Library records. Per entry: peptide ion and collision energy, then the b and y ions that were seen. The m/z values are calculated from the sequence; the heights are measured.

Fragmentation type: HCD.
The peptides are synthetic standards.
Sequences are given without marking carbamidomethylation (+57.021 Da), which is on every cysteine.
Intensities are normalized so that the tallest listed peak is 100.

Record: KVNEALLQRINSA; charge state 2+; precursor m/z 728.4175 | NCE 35
-----
177.087 | 8 "y2"
228.171 | 25 "b2"
291.130 | 5 "y3"
342.214 | 11 "b3"
471.256 | 10 "b4"
526.814 | 22 "b9^2+"
542.293 | 14 "b5"
560.315 | 24 "y5"
583.356 | 9 "b10^2+"
640.378 | 18 "b11^2+"
655.377 | 13 "b6"
683.894 | 8 "b12^2+"
688.374 | 48 "y6"
768.461 | 9 "b7"
801.458 | 72 "y7"
896.520 | 6 "b8"
914.542 | 71 "y8"
985.579 | 79 "y9"
1114.621 | 31 "y10"
1228.664 | 100 "y11"
1327.733 | 32 "y12"
-----

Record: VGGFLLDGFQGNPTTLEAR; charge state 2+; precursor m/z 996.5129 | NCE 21
-----
175.119 | 17 "y1"
214.119 | 2 "b3"
246.156 | 30 "y2"
361.187 | 10 "b4"
375.199 | 62 "y3"
474.271 | 31 "b5"
488.283 | 43 "y4"
587.355 | 40 "b6"
589.330 | 18 "y5"
690.378 | 4 "y6"
702.382 | 43 "b7"
759.404 | 8 "b8"
759.881 | 8 "y14^2+"
787.431 | 100 "y7"
816.423 | 13 "y15^2+"
889.957 | 8 "y16^2+"
901.474 | 17 "y8"
906.472 | 23 "b9"
918.468 | 8 "y17^2+"
946.979 | 5 "y18^2+"
958.495 | 69 "y9"
1034.531 | 25 "b10"
1086.554 | 43 "y10"
1091.552 | 7 "b11"
1205.595 | 32 "b12"
1233.622 | 12 "y11"
1290.644 | 45 "y12"
1403.695 | 4 "b14"
1405.671 | 56 "y13"
1504.743 | 3 "b15"
1518.755 | 29 "y14"
1617.827 | 5 "b16"
1631.839 | 4 "y15"
1746.870 | 3 "b17"
1817.907 | 2 "b18"
-----

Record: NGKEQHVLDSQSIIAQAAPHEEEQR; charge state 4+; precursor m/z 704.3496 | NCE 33
-----
175.119 | 15 "y1"
303.178 | 15 "y2"
347.667 | 19 "b6^2+"
397.201 | 7 "b7^2+"
414.186 | 8 "y6^2+"
462.712 | 33 "y7^2+"
511.257 | 12 "b9^2+"
533.749 | 7 "y9^2+"
557.268 | 7 "b5"
597.779 | 6 "y10^2+"
618.802 | 9 "b11^2+"
633.297 | 22 "y11^2+"
662.318 | 18 "b12^2+"
689.839 | 19 "y12^2+"
690.305 | 18 "y5"
694.327 | 18 "b6"
718.860 | 10 "b13^2+"
775.402 | 13 "b14^2+"
789.897 | 6 "y14^2+"
906.479 | 7 "b8"
924.417 | 100 "y7"
995.454 | 28 "y8"
1066.491 | 26 "y9"
1108.538 | 7 "b10"
1194.550 | 15 "y10"
1265.587 | 17 "y11"
1378.671 | 9 "y12"
-----

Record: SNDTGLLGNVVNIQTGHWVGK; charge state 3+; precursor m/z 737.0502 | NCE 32
-----
147.113 | 18 "y1"
202.082 | 85 "b2"
204.134 | 69 "y2"
303.203 | 29 "y3"
317.109 | 58 "b3"
418.157 | 16 "b4"
475.178 | 13 "b5"
489.282 | 29 "y4"
513.280 | 10 "y9^2+"
588.262 | 18 "b6"
619.836 | 24 "y11^2+"
626.341 | 16 "y5"
669.370 | 9 "y12^2+"
683.362 | 33 "y6"
701.346 | 18 "b7"
726.391 | 9 "y13^2+"
754.902 | 50 "y14^2+"
784.410 | 59 "y7"
811.444 | 41 "y15^2+"
867.986 | 9 "y16^2+"
872.411 | 4 "b9"
896.497 | 28 "y17^2+"
912.469 | 51 "y8"
947.021 | 8 "y18^2+"
971.479 | 5 "b10"
1004.534 | 5 "y19^2+"
1025.553 | 40 "y9"
1139.596 | 100 "y10"
1238.664 | 71 "y11"
1337.732 | 12 "y12"
1451.775 | 4 "y13"
1508.797 | 19 "y14"
1621.881 | 6 "y15"
-----

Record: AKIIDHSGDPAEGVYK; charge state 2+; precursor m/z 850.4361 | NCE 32
-----
147.113 | 23 "y1"
200.139 | 46 "b2"
310.176 | 79 "y2"
313.223 | 32 "b3"
409.245 | 6 "y3"
426.307 | 11 "b4"
466.266 | 37 "y4"
541.334 | 26 "b5"
553.285 | 6 "b11^2+"
580.273 | 11 "y11^2+"
595.309 | 9 "y5"
617.807 | 6 "b12^2+"
637.786 | 10 "y12^2+"
646.318 | 25 "b13^2+"
678.393 | 25 "b6"
694.328 | 13 "y13^2+"
695.852 | 13 "b14^2+"
750.870 | 25 "y14^2+"
763.398 | 100 "y7"
765.425 | 15 "b7"
777.383 | 4 "b15^2+"
814.918 | 4 "y15^2+"
822.447 | 3 "b8"
878.425 | 5 "y8"
935.447 | 17 "y9"
937.474 | 63 "b9"
1022.479 | 28 "y10"
1105.564 | 6 "b11"
1159.538 | 33 "y11"
1234.606 | 9 "b12"
1274.565 | 32 "y12"
1291.628 | 13 "b13"
1387.649 | 13 "y13"
1390.696 | 25 "b14"
1500.733 | 3 "y14"
1553.759 | 3 "b15"
-----

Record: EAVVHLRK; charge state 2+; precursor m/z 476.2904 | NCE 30
-----
147.113 | 50 "y1"
201.087 | 62 "b2"
277.182 | 34 "y4^2+"
300.155 | 36 "b3"
303.214 | 6 "y2"
326.716 | 29 "y5^2+"
376.250 | 39 "y6^2+"
403.238 | 34 "b7^2+"
411.769 | 27 "y7^2+"
416.298 | 38 "y3"
553.357 | 100 "y4"
652.425 | 98 "y5"
751.494 | 33 "y6"
-----

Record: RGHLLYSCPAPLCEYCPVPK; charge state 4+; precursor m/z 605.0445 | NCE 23
-----
147.113 | 3 "y1"
220.647 | 1 "y4^2+"
244.166 | 33 "y2"
289.182 | 2 "b5^2+"
329.832 | 4 "b8^3+"
351.189 | 2 "b3"
362.183 | 12 "b9^3+"
370.714 | 4 "b6^2+"
382.194 | 4 "y6^2+"
385.862 | 21 "b10^3+"
414.230 | 4 "b7^2+"
418.213 | 18 "b11^3+"
440.287 | 12 "y4"
455.908 | 5 "b12^3+"
464.273 | 3 "b4"
494.245 | 90 "b8^2+"
509.252 | 1 "b13^3+"
526.731 | 16 "y8^2+"
542.771 | 8 "b9^2+"
577.357 | 7 "b5"
578.290 | 100 "b10^2+"
600.317 | 24 "y5"
626.816 | 12 "b11^2+"
631.799 | 52 "y10^2+"
683.358 | 20 "b12^2+"
715.844 | 1 "y12^2+"
740.420 | 4 "b6"
763.374 | 30 "b13^2+"
763.381 | 30 "y6"
827.452 | 4 "b7"
827.895 | 15 "b14^2+"
892.423 | 25 "y7"
909.427 | 4 "b15^2+"
987.483 | 9 "b8"
989.442 | 10 "b16^2+"
1052.454 | 32 "y8"
1155.573 | 7 "b10"
1165.538 | 4 "y9"
1262.591 | 30 "y10"
-----

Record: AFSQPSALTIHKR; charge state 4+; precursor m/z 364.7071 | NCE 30
-----
175.119 | 88 "y1"
219.113 | 54 "b2"
220.640 | 23 "y3^2+"
277.182 | 12 "y4^2+"
303.214 | 30 "y2"
306.145 | 13 "b3"
327.706 | 43 "y5^2+"
341.542 | 16 "y9^3+"
384.248 | 36 "y6^2+"
419.767 | 36 "y7^2+"
434.203 | 4 "b4"
440.273 | 85 "y3"
463.283 | 26 "y8^2+"
511.809 | 16 "y9^2+"
531.256 | 2 "b5"
553.357 | 68 "y4"
654.405 | 100 "y5"
767.489 | 24 "y6"
838.526 | 10 "y7"
925.558 | 13 "y8"
1022.611 | 2 "y9"
-----

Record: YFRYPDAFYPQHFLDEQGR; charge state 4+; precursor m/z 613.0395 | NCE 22
-----
175.119 | 1 "y1"
311.139 | 1 "b2"
364.182 | 1 "b5^2+"
409.535 | 4 "y10^3+"
421.695 | 5 "b6^2+"
457.214 | 5 "b7^2+"
463.890 | 4 "y11^3+"
467.240 | 1 "b3"
489.242 | 1 "y4"
501.244 | 2 "y8^2+"
512.913 | 2 "y12^3+"
529.246 | 2 "b12^3+"
530.748 | 7 "b8^2+"
578.268 | 2 "b13^3+"
604.269 | 4 "y5"
612.280 | 6 "b9^2+"
613.799 | 100 "y10^2+"
630.303 | 1 "b4"
695.331 | 17 "y11^2+"
713.673 | 3 "y17^3+"
717.353 | 3 "y6"
762.696 | 3 "y18^3+"
768.865 | 5 "y12^2+"
804.384 | 4 "y13^2+"
842.383 | 2 "b6"
864.421 | 2 "y7"
913.420 | 4 "b7"
1001.480 | 1 "y8"
1060.489 | 5 "b8"
-----

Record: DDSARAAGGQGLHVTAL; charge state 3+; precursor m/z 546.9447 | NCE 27
-----
132.102 | 91 "y1"
203.139 | 23 "y2"
231.061 | 25 "b2"
308.638 | 3 "b6^2+"
318.093 | 3 "b3"
327.203 | 3 "y6^2+"
344.156 | 4 "b7^2+"
401.178 | 5 "b9^2+"
476.764 | 7 "y10^2+"
540.314 | 5 "y5"
550.260 | 6 "b12^2+"
616.269 | 5 "b6"
618.789 | 52 "b13^2+"
661.370 | 13 "y14^2+"
668.324 | 27 "b14^2+"
687.306 | 9 "b7"
704.886 | 51 "y15^2+"
718.847 | 52 "b15^2+"
744.327 | 7 "b8"
754.366 | 100 "b16^2+"
762.400 | 5 "y16^2+"
801.349 | 10 "b9"
952.521 | 8 "y10"
1099.513 | 8 "b12"
-----

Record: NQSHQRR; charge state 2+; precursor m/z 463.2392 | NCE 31
-----
175.119 | 100 "y1"
243.109 | 42 "b2"
298.672 | 14 "y4^2+"
330.141 | 6 "b3"
331.220 | 4 "y2"
342.188 | 23 "y5^2+"
406.218 | 26 "y6^2+"
459.279 | 7 "y3"
467.200 | 10 "b4"
595.258 | 7 "b5"
596.338 | 7 "y4"
683.370 | 14 "y5"
751.359 | 38 "b6"
-----

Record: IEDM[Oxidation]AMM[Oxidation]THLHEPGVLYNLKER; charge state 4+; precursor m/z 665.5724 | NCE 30
-----
175.119 | 20 "y1"
243.134 | 89 "b2"
304.162 | 6 "y2"
330.195 | 8 "y5^2+"
358.161 | 26 "b3"
411.727 | 18 "y6^2+"
432.257 | 16 "y3"
468.269 | 12 "y7^2+"
505.196 | 6 "b4"
517.803 | 5 "y8^2+"
523.291 | 6 "y13^3+"
545.341 | 22 "y4"
568.978 | 6 "y14^3+"
594.840 | 98 "y10^2+"
602.660 | 4 "y15^3+"
613.281 | 5 "b16^3+"
651.672 | 8 "y16^3+"
659.383 | 55 "y5"
695.352 | 31 "y17^3+"
719.031 | 49 "y18^3+"
727.891 | 18 "y12^2+"
768.043 | 28 "y19^3+"
784.433 | 9 "y13^2+"
786.043 | 19 "b20^3+"
806.385 | 100 "y20^3+"
813.341 | 7 "b14^2+"
822.447 | 67 "y6"
849.399 | 42 "y21^3+"
862.876 | 19 "b15^2+"
903.487 | 11 "y15^2+"
919.418 | 11 "b16^2+"
935.531 | 30 "y7"
977.004 | 12 "y16^2+"
1042.524 | 15 "y17^2+"
1078.043 | 22 "y18^2+"
1091.621 | 7 "y9"
1188.674 | 42 "y10"
-----